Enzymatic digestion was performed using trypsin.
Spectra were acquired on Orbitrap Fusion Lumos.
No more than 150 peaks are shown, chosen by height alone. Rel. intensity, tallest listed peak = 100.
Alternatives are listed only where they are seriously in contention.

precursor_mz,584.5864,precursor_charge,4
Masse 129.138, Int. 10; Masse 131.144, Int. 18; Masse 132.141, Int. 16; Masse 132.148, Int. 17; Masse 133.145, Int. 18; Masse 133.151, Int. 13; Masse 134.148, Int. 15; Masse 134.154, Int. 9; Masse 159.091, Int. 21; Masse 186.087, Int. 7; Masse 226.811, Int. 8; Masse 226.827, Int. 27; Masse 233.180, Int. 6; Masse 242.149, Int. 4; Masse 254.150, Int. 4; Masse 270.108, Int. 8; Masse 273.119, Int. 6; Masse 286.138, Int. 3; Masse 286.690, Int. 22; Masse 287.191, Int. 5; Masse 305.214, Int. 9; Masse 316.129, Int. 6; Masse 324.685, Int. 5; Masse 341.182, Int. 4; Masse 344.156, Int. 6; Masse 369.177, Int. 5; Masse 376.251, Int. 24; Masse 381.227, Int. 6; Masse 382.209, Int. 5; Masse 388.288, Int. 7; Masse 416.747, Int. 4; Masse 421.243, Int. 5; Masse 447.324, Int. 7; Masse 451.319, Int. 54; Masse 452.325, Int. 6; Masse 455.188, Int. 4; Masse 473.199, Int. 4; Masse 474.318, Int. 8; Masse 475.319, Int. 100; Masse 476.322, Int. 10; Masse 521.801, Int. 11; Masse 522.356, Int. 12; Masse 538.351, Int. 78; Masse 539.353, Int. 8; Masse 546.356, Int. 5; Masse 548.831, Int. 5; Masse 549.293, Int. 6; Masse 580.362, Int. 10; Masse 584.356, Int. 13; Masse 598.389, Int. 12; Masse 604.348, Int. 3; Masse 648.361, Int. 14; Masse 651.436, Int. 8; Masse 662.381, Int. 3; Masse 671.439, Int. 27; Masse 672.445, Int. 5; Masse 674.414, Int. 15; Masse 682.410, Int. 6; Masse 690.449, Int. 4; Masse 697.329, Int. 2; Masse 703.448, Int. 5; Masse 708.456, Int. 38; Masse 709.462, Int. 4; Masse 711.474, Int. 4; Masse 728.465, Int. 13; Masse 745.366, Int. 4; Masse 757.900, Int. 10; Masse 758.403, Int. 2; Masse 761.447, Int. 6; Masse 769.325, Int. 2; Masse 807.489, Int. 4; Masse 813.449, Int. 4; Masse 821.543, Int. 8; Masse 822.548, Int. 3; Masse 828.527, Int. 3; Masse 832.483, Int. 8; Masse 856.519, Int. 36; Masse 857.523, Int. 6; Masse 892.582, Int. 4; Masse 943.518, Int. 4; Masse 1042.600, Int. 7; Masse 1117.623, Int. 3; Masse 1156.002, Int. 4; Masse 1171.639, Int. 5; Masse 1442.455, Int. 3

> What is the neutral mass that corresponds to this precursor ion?
Result 2334.316 Da; calc: (m/z − 1.00728) × 4.

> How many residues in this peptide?
The peptide has 17 residues.

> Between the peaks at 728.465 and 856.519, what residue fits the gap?
Here the gap is 128.054, a match for glutamine (Q) with its residue mass of 128.059.

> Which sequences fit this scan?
{"(tmtpro)-AVPVGQWESGQALGLSK(tmtpro)": "almost certain, 99%"}

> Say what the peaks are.
129.14,reporter ion
131.14,reporter ion
132.14,reporter ion
132.15,reporter ion
133.15,reporter ion
133.15,reporter ion
134.15,reporter ion
134.15,reporter ion
159.09,imm. W
186.09,int GQ
242.15,int ALG
254.15,int PVG
273.12,int SGQ
305.21,whole tag
316.13,int WE
344.16,int SGQA
376.25,b1+
382.21,int PVGQ
447.32,a2+
451.32,y1+
452.33,y1+ isotope
475.32,b2+
476.32,b2+ isotope
538.35,y2+
539.35,y2+ isotope
651.44,y3+
671.44,b4+
672.45,b4+ isotope
690.45,y4-H2O+
697.33,int PVGQWE
708.46,y4+
709.46,y4+ isotope
728.47,b5+
821.54,y5+
822.55,y5+ isotope
828.53,a6+
856.52,b6+
857.52,b6+ isotope
892.58,y6+
1042.60,b7+
1171.64,b8+

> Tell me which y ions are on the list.
y1, y2, y3, y4, y5 and y6.

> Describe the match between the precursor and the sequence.
Compared with the calculated m/z (584.5871), the error amounts to -1.2 ppm.

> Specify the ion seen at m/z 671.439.
The ion b4+ gives the peak at m/z 671.439; it corresponds to the first 4 residues (AVPV), charge 1+.

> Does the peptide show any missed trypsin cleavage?
No site was missed.